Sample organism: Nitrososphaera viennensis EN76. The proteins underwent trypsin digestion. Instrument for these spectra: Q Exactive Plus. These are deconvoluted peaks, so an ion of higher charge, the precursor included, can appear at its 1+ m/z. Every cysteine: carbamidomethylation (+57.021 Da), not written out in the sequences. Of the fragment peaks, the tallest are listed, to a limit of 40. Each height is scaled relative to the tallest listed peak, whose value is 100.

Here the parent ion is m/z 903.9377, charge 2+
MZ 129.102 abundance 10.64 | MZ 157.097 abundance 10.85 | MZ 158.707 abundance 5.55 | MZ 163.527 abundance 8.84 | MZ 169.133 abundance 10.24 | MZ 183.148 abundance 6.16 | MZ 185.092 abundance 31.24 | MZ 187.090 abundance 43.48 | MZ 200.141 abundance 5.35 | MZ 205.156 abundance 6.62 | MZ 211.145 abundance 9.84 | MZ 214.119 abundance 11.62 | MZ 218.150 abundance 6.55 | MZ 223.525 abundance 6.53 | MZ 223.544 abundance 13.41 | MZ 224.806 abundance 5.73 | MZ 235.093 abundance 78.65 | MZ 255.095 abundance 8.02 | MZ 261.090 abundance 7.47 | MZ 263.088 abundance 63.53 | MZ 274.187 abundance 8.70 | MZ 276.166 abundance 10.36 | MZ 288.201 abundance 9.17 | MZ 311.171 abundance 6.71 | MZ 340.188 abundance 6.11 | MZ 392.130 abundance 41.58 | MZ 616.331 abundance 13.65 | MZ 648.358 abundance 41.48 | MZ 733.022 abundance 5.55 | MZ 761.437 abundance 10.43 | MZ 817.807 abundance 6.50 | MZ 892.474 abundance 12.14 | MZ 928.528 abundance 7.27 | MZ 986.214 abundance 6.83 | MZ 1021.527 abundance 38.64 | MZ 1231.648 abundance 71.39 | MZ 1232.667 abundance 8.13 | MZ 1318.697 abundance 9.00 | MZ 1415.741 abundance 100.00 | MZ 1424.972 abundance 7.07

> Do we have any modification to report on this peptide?
No modifications to list.

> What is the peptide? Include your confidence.
1. MMEPSPLEMLSTLEAK - very high, 99%

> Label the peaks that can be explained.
{"218.15": "y2", "648.36": "y6", "761.44": "y7", "892.47": "y8", "1021.53": "y9", "1231.65": "y11", "616.33": "y11^2", "1318.70": "y12", "1415.74": "y13", "263.09": "b2", "392.13": "b3", "129.10": "y1-H2O", "200.14": "y2-H2O", "235.09": "a2", "157.10": "internal PS-CO", "183.15": "internal PL-CO", "185.09": "internal PS", "211.15": "internal PL", "261.09": "internal ME", "340.19": "internal PLE"}

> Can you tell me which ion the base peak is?
That peak, m/z 1415.741, is y13: the last 13 residues (PSPLEMLSTLEAK), charge 1+.